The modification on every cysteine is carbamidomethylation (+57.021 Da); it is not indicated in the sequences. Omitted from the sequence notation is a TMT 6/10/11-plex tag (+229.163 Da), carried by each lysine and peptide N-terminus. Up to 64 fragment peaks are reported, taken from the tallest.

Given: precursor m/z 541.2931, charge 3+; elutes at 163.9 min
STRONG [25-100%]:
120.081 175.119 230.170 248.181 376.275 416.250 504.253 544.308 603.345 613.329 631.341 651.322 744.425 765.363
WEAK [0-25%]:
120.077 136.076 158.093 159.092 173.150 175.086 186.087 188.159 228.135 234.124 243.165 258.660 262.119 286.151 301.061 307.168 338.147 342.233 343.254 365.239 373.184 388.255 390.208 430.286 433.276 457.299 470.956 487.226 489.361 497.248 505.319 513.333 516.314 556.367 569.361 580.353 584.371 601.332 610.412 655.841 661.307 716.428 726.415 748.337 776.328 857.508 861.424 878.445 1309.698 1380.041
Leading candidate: WQSLLNFNSQR, 99%
PTMs: only the fixed ones
Chemical formula: C70[13C]4H113N20[15N]O20
Monoisotopic mass: 1620.8575 Da
Error: -0.0 ppm
Fragment assignments:
ion	m/z
immonium F	120.081
y1-NH3	158.093
immonium W	159.092
y1	175.119
internal-LN	228.135
cleaved tag	230.170
internal-NF-CO	234.124
internal-NF	262.119
y2-NH3	286.151
y3-NH3	373.184
a1	388.255
y3	390.208
b1	416.250
y4-NH3	487.226
y4	504.253
a2	516.314
b2	544.308
a3	603.345
b3-H2O	613.329
b3	631.341
y5	651.322
a4	716.428
b4-H2O	726.415
b4	744.425
y6-NH3	748.337
y6	765.363
b5	857.508
y7-NH3	861.424
y7	878.445

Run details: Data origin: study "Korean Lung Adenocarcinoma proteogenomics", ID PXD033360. The material is from Homo sapiens. The sample was digested using trypsin. Acquisition: HCD on Q Exactive.